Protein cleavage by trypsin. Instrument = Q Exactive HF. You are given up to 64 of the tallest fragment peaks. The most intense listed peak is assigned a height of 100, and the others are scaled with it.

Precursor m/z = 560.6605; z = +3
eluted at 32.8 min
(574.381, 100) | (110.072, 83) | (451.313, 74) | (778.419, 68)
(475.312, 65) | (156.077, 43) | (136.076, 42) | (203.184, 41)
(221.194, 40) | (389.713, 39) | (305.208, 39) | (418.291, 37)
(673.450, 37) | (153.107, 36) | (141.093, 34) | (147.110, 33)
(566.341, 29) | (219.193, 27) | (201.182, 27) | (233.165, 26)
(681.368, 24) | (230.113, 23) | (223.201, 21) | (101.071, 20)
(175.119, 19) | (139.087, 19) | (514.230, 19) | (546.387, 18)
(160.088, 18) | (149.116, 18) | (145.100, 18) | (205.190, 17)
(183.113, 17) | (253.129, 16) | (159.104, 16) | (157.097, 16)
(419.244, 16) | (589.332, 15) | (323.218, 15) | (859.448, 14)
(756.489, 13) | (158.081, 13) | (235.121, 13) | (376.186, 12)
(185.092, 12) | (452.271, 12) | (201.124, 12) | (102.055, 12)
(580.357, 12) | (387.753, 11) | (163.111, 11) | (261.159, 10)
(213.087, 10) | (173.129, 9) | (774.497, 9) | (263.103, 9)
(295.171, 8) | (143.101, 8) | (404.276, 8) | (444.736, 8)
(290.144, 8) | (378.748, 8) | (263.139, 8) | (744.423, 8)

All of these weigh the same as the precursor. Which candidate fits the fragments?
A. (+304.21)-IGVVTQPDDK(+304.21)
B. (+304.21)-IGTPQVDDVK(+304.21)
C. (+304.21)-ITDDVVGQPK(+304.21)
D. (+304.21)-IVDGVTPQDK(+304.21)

(A)

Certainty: firm
Assigned peaks:
  101.07 immonium Q
  305.21 cleaved tag
  389.71 y4 2+
  418.29 b1
  444.74 y5-H2O 2+
  451.31 y1
  475.31 b2
  546.39 a3
  566.34 y2
  574.38 b3
  673.45 b4
  681.37 y3
  756.49 b5-H2O
  774.50 b5
  778.42 y4